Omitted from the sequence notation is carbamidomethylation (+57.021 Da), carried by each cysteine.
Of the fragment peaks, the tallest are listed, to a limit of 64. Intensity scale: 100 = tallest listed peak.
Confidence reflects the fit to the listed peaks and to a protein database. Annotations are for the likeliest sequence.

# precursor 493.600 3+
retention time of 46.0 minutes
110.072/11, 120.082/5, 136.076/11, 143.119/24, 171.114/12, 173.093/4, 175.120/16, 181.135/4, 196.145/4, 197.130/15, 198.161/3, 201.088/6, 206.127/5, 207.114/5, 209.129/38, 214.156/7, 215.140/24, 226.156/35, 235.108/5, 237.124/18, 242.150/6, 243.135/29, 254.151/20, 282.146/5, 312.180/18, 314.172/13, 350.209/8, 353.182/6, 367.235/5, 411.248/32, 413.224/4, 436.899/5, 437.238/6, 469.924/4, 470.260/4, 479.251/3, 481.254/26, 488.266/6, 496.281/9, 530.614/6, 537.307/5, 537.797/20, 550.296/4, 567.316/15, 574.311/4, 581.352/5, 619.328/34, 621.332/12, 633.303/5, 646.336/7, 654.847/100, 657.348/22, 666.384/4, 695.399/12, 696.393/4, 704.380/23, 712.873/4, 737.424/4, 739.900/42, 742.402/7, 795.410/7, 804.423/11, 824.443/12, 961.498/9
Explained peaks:
- immonium H, 110.072
- immonium Y, 136.076
- a2, 143.119
- b2, 171.114
- y1, 175.120
- y3²⁺, 206.127
- AY-CO internal, 207.114
- a3, 214.156
- AY internal, 235.108
- b3, 242.150
- y2, 312.180
- y3, 411.248
- y10³⁺, 413.224
- y11³⁺, 436.899
- y12³⁺, 469.924
- y12³⁺+i, 470.260
- y8²⁺, 481.254
- y9²⁺, 537.797
- y5, 581.352
- y10²⁺, 619.328
- y11-NH3²⁺, 646.336
- y11²⁺, 654.847
- y6, 695.399
- y12²⁺, 704.380
- precursor²⁺, 739.900
- y7, 824.443
- y8, 961.498
Assignment: AVAYLHENGIVHR (90%)
Mods: none
Share of listed intensity explained: 55%
Bond coverage: 11 of 12
From protein: Calcium/calmodulin-dependent protein kinase type IV (CAMK4, Q16566)
Residues: 151-163
Protein's organism: Homo sapiens
Observed mass: 1477.778 Da

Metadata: The sample was taken from Homo sapiens. Peptide fragmentation: HCD.